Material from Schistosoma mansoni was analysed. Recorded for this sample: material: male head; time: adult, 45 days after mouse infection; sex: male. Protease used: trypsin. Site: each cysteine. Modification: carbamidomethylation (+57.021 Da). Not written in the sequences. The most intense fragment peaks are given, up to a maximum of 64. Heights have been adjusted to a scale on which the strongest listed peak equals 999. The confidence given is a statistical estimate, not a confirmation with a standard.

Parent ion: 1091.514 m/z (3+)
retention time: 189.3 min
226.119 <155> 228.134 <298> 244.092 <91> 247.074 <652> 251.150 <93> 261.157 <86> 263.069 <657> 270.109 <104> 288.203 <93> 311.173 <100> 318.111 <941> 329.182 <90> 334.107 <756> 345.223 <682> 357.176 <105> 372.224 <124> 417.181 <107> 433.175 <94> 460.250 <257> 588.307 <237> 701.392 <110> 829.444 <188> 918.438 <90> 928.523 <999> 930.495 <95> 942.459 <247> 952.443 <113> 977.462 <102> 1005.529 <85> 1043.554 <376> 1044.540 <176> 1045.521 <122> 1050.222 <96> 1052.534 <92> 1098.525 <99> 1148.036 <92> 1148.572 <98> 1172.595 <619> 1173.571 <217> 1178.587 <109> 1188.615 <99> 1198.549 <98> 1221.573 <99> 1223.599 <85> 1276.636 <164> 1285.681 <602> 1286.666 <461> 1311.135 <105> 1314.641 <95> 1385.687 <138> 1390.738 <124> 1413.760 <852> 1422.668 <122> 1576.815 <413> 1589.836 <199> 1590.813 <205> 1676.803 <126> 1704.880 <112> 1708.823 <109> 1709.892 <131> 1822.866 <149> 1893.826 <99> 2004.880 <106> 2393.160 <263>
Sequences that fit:
  DM[+15.9949]AVATGGIVFGDEADMYKLEDVQLQDLGR - 75%
  DMAVATGGIVFGDEADM[+15.9949]YKLEDVQLQDLGR - 20%
Protein: Heat shock protein HSP60, putative (A0A3Q0KC41)
Species: Schistosoma mansoni
Measured neutral mass: 3271.520 Da
Fragment annotation for the first candidate: 928.523 (y8), 318.111 (int. ADM), 1413.760 (y12), 334.107 (b3), 345.223 (y3), 263.069 (b2), 247.074 (int. DM), 1172.595 (y10), 1285.681 (y11), 1576.815 (y13), 1043.554 (y9), 228.134 (int. VQ), 460.250 (y4), 588.307 (y5), 829.444 (y7), 1822.866 (y15), 701.392 (y6), 357.176 (int. LQD), 270.109 (b3-CH4SO), 433.175 (b4), 244.092 (int. QD), 329.182 (int. VATG)